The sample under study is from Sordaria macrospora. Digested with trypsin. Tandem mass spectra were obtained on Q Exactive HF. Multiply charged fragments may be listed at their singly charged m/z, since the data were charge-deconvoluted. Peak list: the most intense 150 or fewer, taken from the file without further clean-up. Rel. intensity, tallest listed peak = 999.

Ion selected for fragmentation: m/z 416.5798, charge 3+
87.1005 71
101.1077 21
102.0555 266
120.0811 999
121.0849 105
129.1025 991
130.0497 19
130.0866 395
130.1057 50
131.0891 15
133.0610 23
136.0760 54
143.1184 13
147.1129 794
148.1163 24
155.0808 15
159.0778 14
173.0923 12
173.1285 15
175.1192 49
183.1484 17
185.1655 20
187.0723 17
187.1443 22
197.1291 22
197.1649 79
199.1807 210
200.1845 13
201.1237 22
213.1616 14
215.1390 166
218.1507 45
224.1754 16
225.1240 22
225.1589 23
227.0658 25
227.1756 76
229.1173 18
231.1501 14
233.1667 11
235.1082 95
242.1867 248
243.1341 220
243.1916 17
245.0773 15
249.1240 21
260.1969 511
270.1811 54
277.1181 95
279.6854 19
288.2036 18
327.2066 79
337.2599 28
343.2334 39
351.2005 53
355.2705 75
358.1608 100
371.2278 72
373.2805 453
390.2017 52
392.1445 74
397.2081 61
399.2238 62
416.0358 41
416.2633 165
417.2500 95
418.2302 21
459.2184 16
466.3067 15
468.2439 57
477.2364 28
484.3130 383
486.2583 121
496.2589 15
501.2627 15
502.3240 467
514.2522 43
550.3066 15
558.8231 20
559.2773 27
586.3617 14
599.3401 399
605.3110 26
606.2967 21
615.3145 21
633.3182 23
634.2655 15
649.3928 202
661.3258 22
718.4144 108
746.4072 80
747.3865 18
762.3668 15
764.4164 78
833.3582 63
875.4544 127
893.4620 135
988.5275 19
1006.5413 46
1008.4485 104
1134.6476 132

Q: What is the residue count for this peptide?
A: Number of residues: 10.

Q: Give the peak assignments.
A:
  147.1129 y1
  260.1969 y2
  373.2805 y3
  187.1443 y3++
  502.3240 y4
  649.3928 y5
  764.4164 y6
  893.4620 y7
  1006.5413 y8
  1134.6476 y9
  242.1867 b2
  355.2705 b3
  484.3130 b4
  599.3401 b5
  746.4072 b6
  875.4544 b7
  988.5275 b8
  129.1025 y1-H2O
  130.0866 y1-NH3
  747.3865 y6-NH3
  558.8231 y9-H2O++
  224.1754 b2-H2O
  225.1589 b2-NH3
  337.2599 b3-H2O
  466.3067 b4-H2O
  486.2583 b8-NH3++
  718.4144 a6
  199.1807 int. LL-CO
  215.1390 int. IE-CO
  225.1240 int. IE-H2O
  227.0658 int. ED-H2O
  227.1756 int. LL
  243.1341 int. IE
  245.0773 int. ED
  249.1240 int. FE-CO
  277.1181 int. FE
  358.1608 int. IED
  371.2278 int. KIE
  390.2017 int. FEL
  392.1445 int. EDF
  101.1077 imm(K)
  102.0555 imm(E)
  120.0811 imm(F)
  121.0849 imm(F) M+1
  130.1057 y1-H2O M+1
  131.0891 y1-NH3 M+1
  148.1163 y1 M+1
  200.1845 int. LL-CO M+1
  243.1916 b2 M+1

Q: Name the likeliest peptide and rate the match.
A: LKIEDFELLK (confident, 99%)